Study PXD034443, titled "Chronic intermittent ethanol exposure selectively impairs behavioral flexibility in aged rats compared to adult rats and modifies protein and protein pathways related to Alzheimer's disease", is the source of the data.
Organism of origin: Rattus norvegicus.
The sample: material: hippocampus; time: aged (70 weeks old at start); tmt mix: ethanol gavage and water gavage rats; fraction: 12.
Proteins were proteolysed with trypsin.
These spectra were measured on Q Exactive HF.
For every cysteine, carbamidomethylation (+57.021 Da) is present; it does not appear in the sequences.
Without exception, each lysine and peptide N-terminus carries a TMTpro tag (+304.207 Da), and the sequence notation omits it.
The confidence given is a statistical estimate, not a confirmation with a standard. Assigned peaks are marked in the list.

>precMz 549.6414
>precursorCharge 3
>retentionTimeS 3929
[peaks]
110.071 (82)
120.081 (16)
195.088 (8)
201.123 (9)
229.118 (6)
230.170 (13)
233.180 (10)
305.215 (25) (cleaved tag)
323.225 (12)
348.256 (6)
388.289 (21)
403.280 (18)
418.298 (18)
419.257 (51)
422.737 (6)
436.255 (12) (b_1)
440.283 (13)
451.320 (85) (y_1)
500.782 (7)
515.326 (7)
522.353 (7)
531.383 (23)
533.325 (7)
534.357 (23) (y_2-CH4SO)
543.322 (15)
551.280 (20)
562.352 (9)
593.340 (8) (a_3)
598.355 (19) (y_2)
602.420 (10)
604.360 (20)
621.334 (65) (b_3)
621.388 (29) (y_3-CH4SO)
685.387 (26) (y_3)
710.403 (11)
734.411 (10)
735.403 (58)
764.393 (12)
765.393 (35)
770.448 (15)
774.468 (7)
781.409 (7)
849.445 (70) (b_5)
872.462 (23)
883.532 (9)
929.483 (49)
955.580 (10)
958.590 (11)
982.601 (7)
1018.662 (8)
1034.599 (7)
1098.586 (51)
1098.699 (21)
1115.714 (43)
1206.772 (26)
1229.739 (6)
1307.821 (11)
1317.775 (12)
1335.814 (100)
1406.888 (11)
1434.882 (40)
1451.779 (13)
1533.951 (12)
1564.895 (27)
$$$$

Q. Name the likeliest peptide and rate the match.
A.
* MNALDLSM[+15.9949]K	0.99